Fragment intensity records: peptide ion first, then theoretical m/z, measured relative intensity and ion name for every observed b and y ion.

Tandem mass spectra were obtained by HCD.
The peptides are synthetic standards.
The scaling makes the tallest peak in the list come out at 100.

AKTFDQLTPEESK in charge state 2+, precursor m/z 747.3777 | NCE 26
147.113 10 y(1)
200.139 67 b(2)
234.145 42 y(2)
301.187 19 b(3)
363.187 13 y(3)
448.255 8 b(4)
492.230 6 y(4)
563.282 33 b(5)
589.283 100 y(5)
647.812 3 y(11)(2+)
674.325 4 b(12)(2+)
690.330 39 y(6)
691.341 11 b(6)
711.859 17 y(12)(2+)
803.415 16 y(7)
804.425 15 b(7)
905.473 24 b(8)
931.473 21 y(8)
1046.500 18 y(9)
1131.568 4 b(10)
1193.568 20 y(10)
1260.611 11 b(11)
1294.616 43 y(11)
1347.643 3 b(12)

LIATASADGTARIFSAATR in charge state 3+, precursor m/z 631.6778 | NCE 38
175.119 31 y(1)
227.175 34 b(2)
276.167 3 y(2)
298.213 6 b(3)
470.297 3 b(5)
496.785 4 y(9)(2+)
505.273 7 y(5)
547.309 2 y(10)(2+)
575.820 100 y(11)(2+)
633.333 11 y(12)(2+)
652.341 12 y(6)
668.852 12 y(13)(2+)
712.368 33 y(14)(2+)
747.887 23 y(15)(2+)
765.425 8 y(7)
798.410 26 y(16)(2+)
833.929 100 y(17)(2+)
890.471 8 y(18)(2+)

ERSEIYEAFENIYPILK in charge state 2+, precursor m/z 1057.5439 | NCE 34
147.113 23 y(1)
260.197 52 y(2)
373.281 8 y(3)
470.334 100 y(4)
489.730 11 b(8)(2+)
502.226 7 b(4)
615.310 10 b(5)
633.397 18 y(5)
684.807 17 b(11)(2+)
741.349 20 b(12)(2+)
907.416 23 b(7)
978.453 19 b(8)
1125.521 12 b(9)
1254.564 13 b(10)
1368.607 53 b(11)
1481.691 24 b(12)
1644.754 35 b(13)

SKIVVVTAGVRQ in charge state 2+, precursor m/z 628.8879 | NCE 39
147.076 8 y(1)
216.134 100 b(2)
303.178 6 y(2)
329.218 54 b(3)
402.246 6 y(3)
428.287 20 b(4)
459.267 13 y(4)
527.355 7 b(5)
530.305 15 y(5)
631.352 39 y(6)
730.421 57 y(7)
829.489 72 y(8)
928.557 70 y(9)
1041.641 37 y(10)

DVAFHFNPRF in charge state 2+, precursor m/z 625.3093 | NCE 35
215.103 57 b(2)
286.140 54 b(3)
322.187 7 y(2)
409.209 87 y(6)(2+)
419.240 29 y(3)
433.208 16 b(4)
482.743 25 y(7)(2+)
518.262 31 y(8)(2+)
533.283 38 y(4)
567.796 13 y(9)(2+)
570.267 8 b(5)
680.352 100 y(5)
817.410 79 y(6)
964.479 34 y(7)
1035.516 32 y(8)

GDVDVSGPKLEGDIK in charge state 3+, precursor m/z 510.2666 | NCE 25
147.113 3 y(1)
173.056 9 b(2)
260.197 19 y(2)
272.124 4 b(3)
387.151 4 b(4)
478.774 6 y(9)(2+)
486.219 2 b(5)
522.290 20 y(10)(2+)
571.824 27 y(11)(2+)
629.338 100 y(12)(2+)
678.872 66 y(13)(2+)
1097.547 4 b(11)

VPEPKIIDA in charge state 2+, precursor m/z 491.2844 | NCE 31
197.128 9 b(2)
205.082 13 y(2)
318.166 1 y(3)
326.171 5 b(3)
328.703 1 y(6)(2+)
441.750 100 y(8)(2+)
446.761 3 b(8)(2+)
559.345 1 y(5)
656.398 45 y(6)
664.403 3 b(6)
777.487 4 b(7)
785.440 8 y(7)
882.493 10 y(8)

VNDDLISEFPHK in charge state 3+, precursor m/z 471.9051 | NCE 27
147.113 6 y(1)
214.119 11 b(2)
264.650 3 y(4)(2+)
284.172 9 y(2)
329.146 3 b(3)
372.687 12 y(6)(2+)
381.224 36 y(3)
429.229 8 y(7)(2+)
444.173 10 b(4)
485.771 5 y(8)(2+)
528.293 20 y(4)
543.285 6 y(9)(2+)
557.257 14 b(5)
600.798 13 y(10)(2+)
657.336 14 y(5)
657.820 22 y(11)(2+)
670.341 3 b(6)
744.367 100 y(6)
857.452 28 y(7)
970.536 5 y(8)
1085.563 4 y(9)

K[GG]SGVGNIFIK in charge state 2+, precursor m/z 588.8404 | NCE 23
147.113 29 y(1)
260.197 16 y(2)
330.177 36 b(2)
407.265 14 y(3)
459.246 5 b(8)(2+)
486.267 30 b(4)
657.331 6 b(6)
691.414 48 y(6)
770.416 14 b(7)
790.482 9 y(7)
847.504 100 y(8)
917.484 23 b(8)
934.536 36 y(9)
1030.568 30 b(9)

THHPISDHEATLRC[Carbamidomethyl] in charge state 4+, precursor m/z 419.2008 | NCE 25
179.048 8 y(1)
188.590 11 b(3)(2+)
239.114 50 b(2)
293.658 6 b(5)(2+)
309.147 28 b(8)(3+)
335.150 19 y(2)
352.162 69 b(9)(3+)
375.184 6 y(6)(2+)
375.841 33 b(10)(3+)
376.173 97 b(3)
394.688 14 b(7)(2+)
409.523 3 b(11)(3+)
433.543 100 y(11)(3+)
443.714 19 y(7)(2+)
448.234 36 y(3)
463.217 44 b(8)(2+)
473.226 6 b(4)
479.230 11 y(12)(3+)
499.252 3 b(13)(3+)
501.227 6 y(8)(2+)
524.916 56 y(13)(3+)
527.739 8 b(9)(2+)
544.743 64 y(9)(2+)
549.281 72 y(4)
563.257 3 b(10)(2+)
601.285 19 y(10)(2+)
620.318 67 y(5)
649.812 25 y(11)(2+)
749.361 17 y(6)
788.369 8 b(7)

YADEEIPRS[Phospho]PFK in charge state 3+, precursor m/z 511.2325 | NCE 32
147.113 61 y(1)
235.108 46 b(2)
294.181 11 y(2)
391.234 46 y(3)
406.197 20 y(6)(2+)
462.739 36 y(7)(2+)
558.232 14 y(4)
591.781 25 y(9)(2+)
649.295 53 y(10)(2+)
684.813 53 y(11)(2+)
811.386 100 y(6)
924.470 22 y(7)
1053.513 8 y(8)